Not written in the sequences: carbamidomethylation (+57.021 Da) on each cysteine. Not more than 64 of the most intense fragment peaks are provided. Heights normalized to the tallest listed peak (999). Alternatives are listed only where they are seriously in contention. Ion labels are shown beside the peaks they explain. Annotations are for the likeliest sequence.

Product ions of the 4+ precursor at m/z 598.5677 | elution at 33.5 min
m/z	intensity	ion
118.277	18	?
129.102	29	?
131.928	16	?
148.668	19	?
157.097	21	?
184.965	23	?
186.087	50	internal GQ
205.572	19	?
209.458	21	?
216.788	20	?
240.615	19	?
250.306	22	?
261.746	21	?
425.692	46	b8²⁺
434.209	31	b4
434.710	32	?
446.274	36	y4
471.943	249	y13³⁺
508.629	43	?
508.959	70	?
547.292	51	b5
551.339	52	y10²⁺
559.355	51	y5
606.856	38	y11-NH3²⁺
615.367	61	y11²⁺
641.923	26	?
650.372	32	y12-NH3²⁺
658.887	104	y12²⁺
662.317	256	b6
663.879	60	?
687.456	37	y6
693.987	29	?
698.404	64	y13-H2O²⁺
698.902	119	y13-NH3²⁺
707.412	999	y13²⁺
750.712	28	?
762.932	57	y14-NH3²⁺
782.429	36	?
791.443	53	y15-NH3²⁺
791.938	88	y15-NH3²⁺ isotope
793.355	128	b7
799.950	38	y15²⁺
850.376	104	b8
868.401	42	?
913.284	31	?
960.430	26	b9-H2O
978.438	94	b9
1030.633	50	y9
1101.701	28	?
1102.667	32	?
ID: KSMSLDMGQPSQANTKKLLGTR, 0.99
Mods: none | Calculated mass: 2390.2410 Da | Backbone bonds with an ion: 13 of 21 | Protein match: Neurofibromin (NF1, P21359) | Observed mass: 2390.242 Da | Order not fixed by the main ion series: K1-S4, N14-K16, L19-R22

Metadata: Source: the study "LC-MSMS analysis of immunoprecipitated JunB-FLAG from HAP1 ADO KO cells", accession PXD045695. Species sampled: Homo sapiens. Conditions of this sample: strain: HAP1; material: cells; genotype: ADO knockout, transfected with JUNB-FLAG plasmid; health: chronic myelogenous leukemia derived cell line; treatment: non-targeting control siRNA; dose: 25 nM siRNA; medium: IMDM; extract: JUNB-FLAG immunoprecipitation (Flag-Trap), Arg-C digest. The fragmentation method was HCD, and the measurements were made on Orbitrap Eclipse.